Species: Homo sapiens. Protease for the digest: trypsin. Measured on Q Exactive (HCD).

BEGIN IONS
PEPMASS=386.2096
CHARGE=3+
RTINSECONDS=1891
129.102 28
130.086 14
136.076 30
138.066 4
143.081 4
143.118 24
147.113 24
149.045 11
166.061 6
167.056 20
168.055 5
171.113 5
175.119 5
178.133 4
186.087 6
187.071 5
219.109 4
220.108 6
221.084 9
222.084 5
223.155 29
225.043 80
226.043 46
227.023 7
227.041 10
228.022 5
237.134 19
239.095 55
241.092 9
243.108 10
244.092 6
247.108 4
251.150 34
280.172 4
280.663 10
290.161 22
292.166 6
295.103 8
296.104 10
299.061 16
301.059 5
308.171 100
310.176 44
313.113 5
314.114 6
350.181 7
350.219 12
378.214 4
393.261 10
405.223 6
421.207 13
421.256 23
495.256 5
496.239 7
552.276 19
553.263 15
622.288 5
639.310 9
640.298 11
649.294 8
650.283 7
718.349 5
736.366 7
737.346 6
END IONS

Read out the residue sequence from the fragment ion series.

The precursor ion at m/z 386.2096 carries charge 3+, so its neutral mass is 1155.607 Da.

y ladder from the C-terminus, baseline water + proton = 19.018:
y1 147.113: +128.095 = K
y2 310.176: +163.063 = Y
y4 495.256: +185.080 = a gap that may be A + N, or G + Q (this step gives no order)
y5 552.276: +57.020 = G
y6 639.310: +87.034 = S
y7 736.366: +97.056 = P
How far from the last y ion to MH+? 420.25 = a gap (residues unknown)

b series, read from the N-terminus, beginning at a proton (1.007):
b2 171.113: +170.106 = a gap that may be A + V, or G + L/I (this step gives no order)
b3 308.171: +137.058 = H
b4 421.256: +113.085 = L/I

Combined: <gap 170.106>HLPSG<gap 185.080>YK. These steps give only the mass of each gap. Read L as L or I.

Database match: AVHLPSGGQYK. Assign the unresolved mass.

Gap 170.106 -> AV (170.106)
Gap 185.080 -> GQ (185.080)
The peptide's calculated mass is 1155.604 Da.

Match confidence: 99%
Fragment assignments:
| m/z | ion |
|---|---|
| 308.17 | b3 |
| 310.18 | y2 |
| 136.08 | Imm-Y |
| 129.10 | y1-H2O |
| 143.12 | a2 |
| 147.11 | y1 |
| 421.26 | b4 |
| 290.16 | b3-H2O |
| 552.28 | y5 |
| 130.09 | y1-NH3 |
| 421.21 | y3-NH3 |
| 350.22 | int VHL |
| 393.26 | a4 |
| 243.11 | int GGQ |
| 639.31 | y6 |
| 736.37 | y7 |
| 292.17 | y2-H2O |
| 495.26 | y4 |
| 718.35 | y7-H2O |
| 622.29 | y6-NH3 |
| 171.11 | b2 |